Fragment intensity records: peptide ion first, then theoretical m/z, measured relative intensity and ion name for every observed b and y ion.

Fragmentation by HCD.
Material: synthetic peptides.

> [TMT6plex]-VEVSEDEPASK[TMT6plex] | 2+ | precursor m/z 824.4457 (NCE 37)
329.239; 41 <b1>
376.276; 34 <y1>
458.281; 89 <b2>
463.308; 31 <y2>
534.345; 7 <y3>
557.350; 35 <b3>
631.398; 100 <y4>
644.382; 19 <b4>
760.440; 41 <y5>
773.424; 14 <b5>
875.467; 16 <y6>
888.451; 80 <b6>
1004.510; 9 <y7>
1017.494; 46 <b7>
1091.542; 27 <y8>
1114.547; 5 <b8>
1185.584; 8 <b9>
1190.610; 14 <y9>
1272.616; 4 <b10>
1319.653; 17 <y10>

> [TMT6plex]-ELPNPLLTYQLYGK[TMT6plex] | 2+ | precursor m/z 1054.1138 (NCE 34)
359.213; 62 <b1>
376.276; 14 <y1>
433.297; 30 <y2>
472.297; 100 <b2>
569.350; 7 <b3>
596.361; 25 <y3>
683.393; 40 <b4>
709.445; 19 <y4>
712.921; 8 <y10++>
780.445; 4 <b5>
818.469; 7 <y12++>
837.503; 16 <y5>
875.011; 6 <y13++>
893.529; 17 <b6>
1000.567; 22 <y6>
1006.613; 23 <b7>
1101.614; 31 <y7>
1107.661; 10 <b8>
1214.698; 17 <y8>
1270.724; 6 <b9>
1327.782; 3 <y9>
1398.783; 6 <b10>
1424.835; 32 <y10>
1511.867; 6 <b11>
1538.878; 4 <y11>
1635.931; 35 <y12>
1674.930; 2 <b12>
1749.015; 4 <y13>

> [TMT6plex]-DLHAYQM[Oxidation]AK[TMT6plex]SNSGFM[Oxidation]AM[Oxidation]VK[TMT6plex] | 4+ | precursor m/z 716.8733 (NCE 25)
298.174; 6 <b3++>
311.693; 13 <y3++>
333.692; 13 <b4++>
345.197; 6 <b1>
347.212; 21 <y4++>
376.276; 65 <y1>
415.224; 12 <b5++>
420.730; 27 <y5++>
475.344; 58 <y2>
479.253; 19 <b6++>
494.264; 8 <y6++>
511.615; 10 <b9+++>
522.775; 4 <y7++>
540.625; 4 <b10+++>
552.771; 12 <b7++>
566.291; 4 <y8++>
578.640; 8 <b11+++>
588.289; 8 <b8++>
595.340; 10 <b3>
607.650; 12 <b12+++>
622.380; 40 <y3>
626.658; 12 <b13+++>
675.680; 44 <b14+++>
679.351; 6 <y14+++>
693.417; 50 <y4>
724.692; 100 <b15+++>
733.705; 4 <y15+++>
748.371; 75 <b16+++>
757.384; 6 <y16+++>
766.918; 8 <b9++>
797.383; 63 <b17+++>
810.434; 2 <b10++>
829.441; 8 <b5>
830.406; 33 <b18+++>
840.452; 13 <y5>
840.765; 6 <y18+++>
845.457; 8 <y11++>
867.456; 12 <b11++>
880.976; 10 <y12++>
910.972; 8 <b12++>
939.483; 12 <b13++>
954.493; 12 <y13++>
957.499; 2 <b6>
987.521; 4 <y6>
1013.017; 35 <b14++>
1018.523; 10 <y14++>
1044.542; 2 <y7>
1086.535; 23 <b15++>
1100.054; 4 <y15++>
1122.053; 10 <b16++>
1131.574; 4 <y8>
1332.649; 2 <y10>

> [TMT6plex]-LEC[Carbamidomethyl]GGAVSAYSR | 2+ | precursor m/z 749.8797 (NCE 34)
175.119; 83 <y1>
262.151; 17 <y2>
343.254; 100 <b1>
472.297; 83 <b2>
583.283; 17 <y5>
632.328; 17 <b3>
746.370; 33 <b5>
817.408; 67 <b6>
867.432; 33 <y9>
916.476; 33 <b7>
1003.508; 17 <b8>
1027.463; 50 <y10>
1074.545; 33 <b9>
1156.505; 50 <y11>

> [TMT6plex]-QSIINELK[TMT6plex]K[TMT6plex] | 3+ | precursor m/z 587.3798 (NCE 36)
358.229; 82 <b1>
367.270; 7 <y2++>
376.276; 79 <y1>
423.812; 24 <y3++>
445.261; 100 <b2>
488.334; 11 <y4++>
545.355; 17 <y5++>
558.345; 70 <b3>

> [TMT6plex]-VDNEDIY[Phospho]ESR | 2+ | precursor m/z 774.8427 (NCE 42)
175.119; 58 <y1>
262.151; 95 <y2>
329.239; 33 <b1>
391.194; 11 <y3>
444.266; 59 <b2>
558.308; 19 <b3>
634.223; 10 <y4>
687.351; 16 <b4>
747.307; 45 <y5>
802.378; 100 <b5>
862.334; 10 <y6>
915.462; 20 <b6>
991.377; 3 <y7>
1105.420; 14 <y8>
1158.492; 4 <b7>
1220.447; 5 <y9>
1287.534; 2 <b8>

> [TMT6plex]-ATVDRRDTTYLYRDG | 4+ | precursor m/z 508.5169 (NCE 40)
191.066; 5 <y2>
255.619; 2 <y4++>
301.207; 21 <b1>
310.189; 18 <b6+++>
312.161; 2 <y5++>
347.167; 12 <y3>
348.531; 81 <b7+++>
382.214; 6 <b8+++>
402.255; 41 <b2>
415.896; 7 <b9+++>
464.780; 7 <b6++>
470.251; 17 <b10+++>
472.572; 41 <y11+++>
501.323; 9 <b3>
507.946; 25 <b11+++>
510.231; 100 <y4>
522.293; 3 <b7++>
562.300; 8 <b12+++>
614.334; 7 <b13+++>
616.350; 64 <b4>
623.315; 75 <y5>
704.873; 7 <b10++>
708.355; 2 <y11++>
761.415; 3 <b11++>
786.378; 31 <y6>
887.426; 10 <y7>
988.473; 20 <y8>

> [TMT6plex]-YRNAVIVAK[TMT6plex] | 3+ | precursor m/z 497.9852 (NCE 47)
275.171; 33 <b2++>
332.192; 47 <b3++>
367.711; 46 <b4++>
376.276; 85 <y1>
393.234; 19 <b1>
417.245; 38 <b5++>
447.313; 100 <y2>
473.787; 21 <b6++>
523.321; 7 <b7++>
546.381; 54 <y3>
549.335; 8 <b2>
659.465; 20 <y4>
663.378; 9 <b3>
734.415; 18 <b4>
758.534; 2 <y5>
833.483; 23 <b5>
946.567; 9 <b6>
1045.636; 2 <b7>

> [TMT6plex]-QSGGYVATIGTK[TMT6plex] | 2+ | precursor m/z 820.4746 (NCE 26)
358.229; 81 <b1>
376.276; 42 <y1>
445.261; 28 <b2>
477.323; 20 <y2>
502.282; 16 <b3>
534.345; 100 <y3>
559.304; 14 <b4>
647.429; 30 <y4>
722.367; 38 <b5>
748.477; 42 <y5>
819.514; 66 <y6>
892.473; 41 <b7>
918.582; 34 <y7>
993.520; 38 <b8>
1081.646; 10 <y8>
1106.604; 44 <b9>
1195.688; 23 <y10>
1282.720; 63 <y11>

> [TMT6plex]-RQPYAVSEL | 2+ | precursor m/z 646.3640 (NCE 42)
132.102; 30 <y1>
386.271; 39 <b1>
387.727; 71 <b4++>
423.245; 100 <b5++>
472.779; 26 <b6++>
514.330; 13 <b2>
516.295; 30 <b7++>
580.817; 11 <b8++>
774.446; 21 <b4>
778.398; 13 <y7>
845.483; 56 <b5>
944.552; 12 <b6>

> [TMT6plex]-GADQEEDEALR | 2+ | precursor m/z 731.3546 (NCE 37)
175.119; 100 <y1>
287.192; 11 <b1>
288.203; 5 <y2>
358.229; 13 <b2>
359.240; 27 <y3>
473.256; 62 <b3>
488.283; 65 <y4>
601.314; 16 <b4>
603.310; 11 <y5>
730.357; 26 <b5>
732.352; 19 <y6>
859.399; 13 <b6>
861.395; 2 <y7>
974.426; 37 <b7>
989.453; 21 <y8>
1103.469; 17 <b8>
1104.480; 9 <y9>
1174.506; 15 <b9>
1175.517; 9 <y10>
1287.590; 12 <b10>

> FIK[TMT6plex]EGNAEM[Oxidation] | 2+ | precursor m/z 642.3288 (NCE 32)
166.053; 100 <y1>
261.160; 6 <b2>
295.096; 20 <y2>
366.133; 11 <y3>
402.744; 3 <b5++>
459.766; 3 <b6++>
480.176; 2 <y4>
495.285; 11 <b7++>
618.418; 45 <b3>
747.460; 34 <b4>
804.482; 19 <b5>
918.525; 69 <b6>
989.562; 48 <b7>
1023.498; 21 <y7>
1118.604; 39 <b8>

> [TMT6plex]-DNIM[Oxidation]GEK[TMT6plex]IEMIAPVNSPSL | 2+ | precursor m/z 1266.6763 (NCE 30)
219.134; 7 <y2>
316.187; 61 <y3>
345.197; 23 <b1>
403.219; 22 <y4>
459.240; 7 <b2>
517.262; 8 <y5>
572.324; 8 <b3>
713.383; 100 <y7>
719.360; 4 <b4>
752.908; 15 <b9++>
784.420; 34 <y8>
818.428; 28 <b10++>
874.970; 42 <b11++>
878.989; 58 <y14++>
910.489; 98 <b12++>
959.015; 14 <b13++>
1008.549; 23 <b14++>
1028.544; 5 <y10>
1065.571; 29 <b15++>
1109.087; 37 <b16++>
1201.129; 8 <b18++>
1262.682; 5 <b7>
1375.766; 6 <b8>
1504.808; 6 <b9>
1635.849; 8 <b10>
1748.933; 11 <b11>
1756.972; 13 <y14>

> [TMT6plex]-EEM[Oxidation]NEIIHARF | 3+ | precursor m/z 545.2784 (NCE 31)
166.086; 8 <y1>
265.645; 18 <y4++>
322.187; 15 <y2>
359.213; 4 <b1>
378.729; 4 <y6++>
393.224; 22 <y3>
488.255; 24 <b2>
500.272; 2 <y8++>
530.283; 78 <y4>
635.291; 26 <b3>
643.367; 100 <y5>
749.334; 33 <b4>
756.452; 45 <y6>
878.376; 55 <b5>
885.494; 6 <y7>
991.460; 19 <b6>
999.537; 4 <y8>
1104.544; 8 <b7>